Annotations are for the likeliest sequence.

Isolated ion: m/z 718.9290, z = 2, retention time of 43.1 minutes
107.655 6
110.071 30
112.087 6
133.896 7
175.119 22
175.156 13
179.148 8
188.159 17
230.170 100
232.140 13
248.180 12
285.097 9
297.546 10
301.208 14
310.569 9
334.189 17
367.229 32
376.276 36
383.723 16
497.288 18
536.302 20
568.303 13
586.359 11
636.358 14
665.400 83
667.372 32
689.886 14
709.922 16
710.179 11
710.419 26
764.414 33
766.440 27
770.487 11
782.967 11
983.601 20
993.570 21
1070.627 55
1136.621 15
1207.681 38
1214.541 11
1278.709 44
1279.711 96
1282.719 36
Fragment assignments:
mz,ion
110.071,imm H
112.087,imm R-17
175.119,y1
230.170,whole tag
232.140,y2
367.229,b1
383.723,b5^2+
497.288,b7^2+
568.303,b3
667.372,b4
709.922,parent-18^2+
710.419,parent-17^2+
766.440,b5
770.487,y7
983.601,y9
993.570,b7
1070.627,y10
Top hit: (+229.16)-HSNVVINLVGR, almost certain, 99%
Modified residues: a TMT 6/10/11-plex tag on the N-terminus
Mass error: -1.9 ppm
Organism: Felis catus
Observed mass: 1435.843 Da

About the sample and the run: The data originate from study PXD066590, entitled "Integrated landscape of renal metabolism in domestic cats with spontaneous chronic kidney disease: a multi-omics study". The sample analysed here came from Felis catus. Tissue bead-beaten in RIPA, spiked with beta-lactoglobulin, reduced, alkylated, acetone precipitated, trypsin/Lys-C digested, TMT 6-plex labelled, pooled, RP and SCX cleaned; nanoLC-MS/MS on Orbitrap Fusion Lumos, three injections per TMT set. Experimental condition: material: kidney cortex. Proteins were proteolysed with trypsin. MS used: Orbitrap Fusion Lumos.